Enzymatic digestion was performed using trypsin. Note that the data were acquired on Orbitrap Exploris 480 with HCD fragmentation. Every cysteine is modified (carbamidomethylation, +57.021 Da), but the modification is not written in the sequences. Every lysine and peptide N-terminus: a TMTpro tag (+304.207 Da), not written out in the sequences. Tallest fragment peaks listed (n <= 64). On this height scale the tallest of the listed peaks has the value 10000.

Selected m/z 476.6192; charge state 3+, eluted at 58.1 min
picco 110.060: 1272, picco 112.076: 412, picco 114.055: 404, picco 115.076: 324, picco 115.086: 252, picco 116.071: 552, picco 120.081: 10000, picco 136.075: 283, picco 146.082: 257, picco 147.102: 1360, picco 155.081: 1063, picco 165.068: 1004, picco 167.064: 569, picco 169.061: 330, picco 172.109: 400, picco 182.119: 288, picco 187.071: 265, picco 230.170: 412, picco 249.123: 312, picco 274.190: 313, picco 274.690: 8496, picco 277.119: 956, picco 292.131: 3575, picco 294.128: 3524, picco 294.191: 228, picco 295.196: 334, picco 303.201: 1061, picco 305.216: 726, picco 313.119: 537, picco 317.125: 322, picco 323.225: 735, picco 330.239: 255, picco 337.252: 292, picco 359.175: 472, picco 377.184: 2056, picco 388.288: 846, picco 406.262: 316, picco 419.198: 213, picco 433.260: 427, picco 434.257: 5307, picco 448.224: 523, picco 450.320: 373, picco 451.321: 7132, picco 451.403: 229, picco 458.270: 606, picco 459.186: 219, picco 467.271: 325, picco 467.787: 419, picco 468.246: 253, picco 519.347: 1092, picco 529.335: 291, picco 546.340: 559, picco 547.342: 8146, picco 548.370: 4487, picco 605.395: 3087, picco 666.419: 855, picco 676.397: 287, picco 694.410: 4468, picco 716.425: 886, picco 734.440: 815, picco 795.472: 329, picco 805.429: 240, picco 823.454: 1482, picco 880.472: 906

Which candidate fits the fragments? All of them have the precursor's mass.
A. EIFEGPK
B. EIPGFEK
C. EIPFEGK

A, i.e. EIFEGPK. Counting the matched b and y ions gives 11 for A, 3 for B and 3 for C.

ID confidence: 99%
Peaks accounted for: 120.081 = immonium F, 155.081 = internal GP, 169.061 = internal EG-H2O, 187.071 = internal EG, 249.123 = internal FE-CO, 274.690 = y2++, 277.119 = internal FE, 303.201 = y3++, 305.216 = tag ion, 406.262 = a1, 434.257 = b1, 451.321 = y1, 519.347 = a2, 529.335 = b2-H2O, 547.342 = b2, 548.370 = y2, 605.395 = y3, 666.419 = a3, 676.397 = b3-H2O, 694.410 = b3, 716.425 = y4-H2O, 734.440 = y4, 823.454 = b4, 880.472 = b5